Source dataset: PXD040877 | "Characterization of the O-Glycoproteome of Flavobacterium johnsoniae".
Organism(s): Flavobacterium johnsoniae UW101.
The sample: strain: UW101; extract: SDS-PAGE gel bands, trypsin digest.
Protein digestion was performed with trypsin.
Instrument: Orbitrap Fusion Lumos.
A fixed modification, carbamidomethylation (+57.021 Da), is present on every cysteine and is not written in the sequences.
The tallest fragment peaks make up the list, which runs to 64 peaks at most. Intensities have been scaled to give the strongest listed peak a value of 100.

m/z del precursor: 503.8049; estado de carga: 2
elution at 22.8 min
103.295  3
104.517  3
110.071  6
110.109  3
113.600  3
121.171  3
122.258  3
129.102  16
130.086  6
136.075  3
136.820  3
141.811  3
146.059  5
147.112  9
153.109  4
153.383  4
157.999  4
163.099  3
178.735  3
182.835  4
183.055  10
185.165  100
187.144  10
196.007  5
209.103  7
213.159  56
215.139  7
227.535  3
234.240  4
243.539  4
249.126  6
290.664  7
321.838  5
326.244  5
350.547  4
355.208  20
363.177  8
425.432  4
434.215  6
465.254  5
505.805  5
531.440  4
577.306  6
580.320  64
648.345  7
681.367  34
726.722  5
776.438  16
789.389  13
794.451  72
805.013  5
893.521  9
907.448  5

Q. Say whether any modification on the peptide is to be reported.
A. No reportable modification.

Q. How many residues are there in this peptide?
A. The peptide has 9 residues.

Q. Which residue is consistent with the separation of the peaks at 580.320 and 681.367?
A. The residue mass of threonine (T) is 101.048, which matches the gap of 101.047.

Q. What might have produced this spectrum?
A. IVLTPQHAK (0.99)

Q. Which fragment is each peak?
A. H immonium = 110.07, y1-H2O = 129.10, y1-NH3 = 130.09, y1 = 147.11, a2 = 185.17, int(LT-CO) = 187.14, int(HA) = 209.10, b2 = 213.16, int(LT) = 215.14, y5++ = 290.66, b3 = 326.24, y3 = 355.21, int(PQH) = 363.18, int(PQHA) = 434.22, y4-H2O = 465.25, y5 = 580.32, y6 = 681.37, y7-H2O = 776.44, y7 = 794.45, y8 = 893.52

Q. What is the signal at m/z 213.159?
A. It is b2 at m/z 213.159: the first 2 residues (IV), charge 1+.

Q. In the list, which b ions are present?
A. b2 and b3.

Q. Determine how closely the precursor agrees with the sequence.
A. With a calculated m/z of 503.8058, the error comes to -1.9 ppm.

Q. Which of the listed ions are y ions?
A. y1, y3, y5, y6, y7 and y8.